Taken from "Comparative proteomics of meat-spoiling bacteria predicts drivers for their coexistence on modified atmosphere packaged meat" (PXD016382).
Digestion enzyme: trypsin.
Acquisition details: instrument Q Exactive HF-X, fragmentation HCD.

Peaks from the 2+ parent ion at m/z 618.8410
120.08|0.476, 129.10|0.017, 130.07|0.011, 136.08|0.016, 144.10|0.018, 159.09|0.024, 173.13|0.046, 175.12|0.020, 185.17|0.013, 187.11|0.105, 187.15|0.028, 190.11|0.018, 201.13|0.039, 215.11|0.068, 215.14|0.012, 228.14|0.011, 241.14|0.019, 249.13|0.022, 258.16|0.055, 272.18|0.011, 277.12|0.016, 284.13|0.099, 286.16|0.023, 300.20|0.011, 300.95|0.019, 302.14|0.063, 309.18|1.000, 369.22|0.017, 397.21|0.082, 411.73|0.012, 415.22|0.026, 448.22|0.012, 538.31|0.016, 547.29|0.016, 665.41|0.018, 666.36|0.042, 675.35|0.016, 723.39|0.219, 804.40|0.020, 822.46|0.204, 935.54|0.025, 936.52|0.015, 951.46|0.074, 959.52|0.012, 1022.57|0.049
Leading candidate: DVSIVGGASIYR (confident)
Chemical formula: C54H89N15O18 | Calculated monoisotopic mass: 1235.6510 Da | Mass error: +13.3 ppm | Matched intensity: 34% | Backbone bonds with an ion: 7 of 11 | Precursor neutral mass: 1235.667 Da | Order not fixed by the main ion series: D1-V2, G7-A8, S9-Y11
Assignments: 136.08 imm(Y) | 175.12 y1 | 187.11 a2 | 215.11 b2 | 284.13 b3-H2O | 300.20 internal-VSI | 302.14 b3 | 397.21 b4-H2O | 411.73 y8++ | 415.22 b4 | 538.31 y4 | 666.36 y6 | 723.39 y7 | 822.46 y8 | 935.54 y9 | 1022.57 y10
Looks chimeric with: WVFEQVESGR (2+, m/z 618.81): 286.16 b2 | 448.22 y4 | 547.29 y5 | 675.35 y6 | 804.40 y7 | 951.46 y8